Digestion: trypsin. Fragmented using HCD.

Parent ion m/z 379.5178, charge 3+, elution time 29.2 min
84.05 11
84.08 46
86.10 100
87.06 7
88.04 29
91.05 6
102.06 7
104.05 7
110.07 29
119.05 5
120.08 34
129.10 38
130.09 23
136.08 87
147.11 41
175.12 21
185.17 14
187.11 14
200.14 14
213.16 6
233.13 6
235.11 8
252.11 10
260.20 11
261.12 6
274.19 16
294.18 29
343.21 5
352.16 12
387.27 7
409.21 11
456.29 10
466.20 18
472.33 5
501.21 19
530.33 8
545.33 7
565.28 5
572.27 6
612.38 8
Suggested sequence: DVHNVYDFK
Reliability: 0.99
Formula: C52H73N13O16; Error: +1.5 ppm; Explained intensity: 59%; Precursor neutral mass: 1135.532 Da; Stretches of unproven order: D1-H3
Explained peaks: K-NH3 immonium (84.08); N immonium (87.06); a1 (88.04); H immonium (110.07); F immonium (120.08); y1-H2O (129.10); y1-NH3 (130.09); Y immonium (136.08); y1 (147.11); a2 (187.11); internal-HN (252.11); y2 (294.18); b3 (352.16); y3 (409.21); b4 (466.20); b5 (565.28); y4 (572.27)